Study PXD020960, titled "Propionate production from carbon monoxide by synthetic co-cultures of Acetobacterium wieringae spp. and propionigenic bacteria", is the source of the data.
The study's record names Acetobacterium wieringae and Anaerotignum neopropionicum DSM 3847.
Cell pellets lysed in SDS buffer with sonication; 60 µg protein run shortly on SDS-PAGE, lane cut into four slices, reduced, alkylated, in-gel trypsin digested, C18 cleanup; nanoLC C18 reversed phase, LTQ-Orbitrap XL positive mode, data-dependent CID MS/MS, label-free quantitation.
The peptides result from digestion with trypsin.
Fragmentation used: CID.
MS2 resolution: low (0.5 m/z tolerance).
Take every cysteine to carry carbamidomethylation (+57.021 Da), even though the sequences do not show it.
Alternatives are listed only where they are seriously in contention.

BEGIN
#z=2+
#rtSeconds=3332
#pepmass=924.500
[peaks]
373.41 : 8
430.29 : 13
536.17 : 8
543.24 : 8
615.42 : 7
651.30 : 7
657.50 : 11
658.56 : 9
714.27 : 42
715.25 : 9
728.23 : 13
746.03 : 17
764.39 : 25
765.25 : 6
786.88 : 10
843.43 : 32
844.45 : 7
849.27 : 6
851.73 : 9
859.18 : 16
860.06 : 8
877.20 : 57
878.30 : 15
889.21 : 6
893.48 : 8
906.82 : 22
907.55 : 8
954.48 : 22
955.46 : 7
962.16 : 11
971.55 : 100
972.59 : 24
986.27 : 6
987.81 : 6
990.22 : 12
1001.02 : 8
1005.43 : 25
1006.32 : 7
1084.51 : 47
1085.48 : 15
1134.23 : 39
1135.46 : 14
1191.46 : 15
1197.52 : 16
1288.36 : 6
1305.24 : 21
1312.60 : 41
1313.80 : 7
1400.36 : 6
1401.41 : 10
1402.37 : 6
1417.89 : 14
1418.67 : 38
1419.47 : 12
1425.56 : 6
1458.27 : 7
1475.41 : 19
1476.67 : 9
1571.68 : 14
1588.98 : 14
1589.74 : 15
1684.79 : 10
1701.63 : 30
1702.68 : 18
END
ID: GMSFLDLIQEGNLGLIK
Estimated confidence: secure, 99%
Formula: C83H138N20O25S; Monoisotopic mass: 1846.9863 Da; Cleavages seen: 13 of 16; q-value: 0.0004; Neutral mass: 1846.985 Da
Interpreted peaks: 430.29 -> y4 | 536.17 -> b5 | 543.24 -> y5 | 651.30 -> b6 | 657.50 -> y6 | 714.27 -> y7 | 715.25 -> y7 iso1 | 746.03 -> b7-H2O | 764.39 -> b7 | 765.25 -> b7 iso1 | 786.88 -> y14++ | 843.43 -> y8 | 844.45 -> y8 iso1 | 849.27 -> a8 | 859.18 -> b8-H2O | 860.06 -> b8-H2O iso1 | 877.20 -> b8 | 878.30 -> b8 iso1 | 954.48 -> y9-NH3 | 955.46 -> y9-NH3 iso1 | 971.55 -> y9 | 972.59 -> y9 iso1 | 1005.43 -> b9 | 1006.32 -> b9 iso1 | 1084.51 -> y10 | 1085.48 -> y10 iso1 | 1134.23 -> b10 | 1191.46 -> b11 | 1197.52 -> y11 | 1288.36 -> b12-NH3 | 1305.24 -> b12 | 1312.60 -> y12 | 1313.80 -> y12 iso1 | 1400.36 -> b13-H2O | 1401.41 -> b13-NH3 | 1402.37 -> b13-NH3 iso1 | 1418.67 -> b13 | 1419.47 -> b13 iso1 | 1425.56 -> y13 | 1475.41 -> b14 | 1571.68 -> b15-NH3 | 1684.79 -> b16-NH3 | 1701.63 -> b16 | 1702.68 -> b16 iso1